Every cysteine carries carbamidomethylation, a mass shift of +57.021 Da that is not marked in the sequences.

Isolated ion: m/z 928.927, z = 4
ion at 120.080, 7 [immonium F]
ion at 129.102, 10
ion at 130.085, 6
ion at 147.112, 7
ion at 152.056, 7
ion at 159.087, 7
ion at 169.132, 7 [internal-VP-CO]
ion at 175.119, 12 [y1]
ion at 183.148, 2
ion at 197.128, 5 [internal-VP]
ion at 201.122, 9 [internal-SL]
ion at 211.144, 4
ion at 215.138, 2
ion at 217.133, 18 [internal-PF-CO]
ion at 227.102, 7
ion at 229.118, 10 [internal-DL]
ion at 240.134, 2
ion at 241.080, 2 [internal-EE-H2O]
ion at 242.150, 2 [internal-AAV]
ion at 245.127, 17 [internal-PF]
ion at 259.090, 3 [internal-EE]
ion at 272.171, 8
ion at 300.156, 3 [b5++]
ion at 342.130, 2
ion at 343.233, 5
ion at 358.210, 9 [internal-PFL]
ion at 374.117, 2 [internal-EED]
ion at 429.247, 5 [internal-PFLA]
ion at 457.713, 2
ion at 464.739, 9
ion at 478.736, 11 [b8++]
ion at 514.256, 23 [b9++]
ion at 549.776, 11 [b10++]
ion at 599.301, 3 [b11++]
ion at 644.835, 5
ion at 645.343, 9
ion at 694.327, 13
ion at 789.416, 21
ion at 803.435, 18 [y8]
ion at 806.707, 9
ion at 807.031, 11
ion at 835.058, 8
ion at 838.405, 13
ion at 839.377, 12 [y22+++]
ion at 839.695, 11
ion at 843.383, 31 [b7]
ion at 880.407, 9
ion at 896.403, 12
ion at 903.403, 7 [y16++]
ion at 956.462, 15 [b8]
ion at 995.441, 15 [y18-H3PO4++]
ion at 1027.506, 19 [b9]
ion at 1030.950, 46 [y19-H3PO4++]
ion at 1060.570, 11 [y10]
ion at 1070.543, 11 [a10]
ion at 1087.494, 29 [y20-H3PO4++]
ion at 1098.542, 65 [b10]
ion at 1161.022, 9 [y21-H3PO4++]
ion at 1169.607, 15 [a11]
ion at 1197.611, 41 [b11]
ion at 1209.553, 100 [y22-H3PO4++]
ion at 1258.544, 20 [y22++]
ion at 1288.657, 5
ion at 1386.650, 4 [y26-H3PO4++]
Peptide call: IRAEEEDLAAVPFLAS(+79.97)DNEEEEDEKGNSGSLIR, probability 0.90
Modified residues: phosphorylation on S16 | Formula: C152H243N42O64P | Calculated mass: 3711.6789 Da | Bonds covered: 10 of 32 | From protein: E3 ubiquitin-protein ligase HERC2 (HERC2, O95714) | Position in protein: 2913-2945

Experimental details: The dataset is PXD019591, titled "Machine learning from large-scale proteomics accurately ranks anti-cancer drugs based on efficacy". Origin (species): Homo sapiens. Experimental condition: material: cancer cell line. Protein digestion was performed with trypsin. MS/MS acquired on Q Exactive Plus.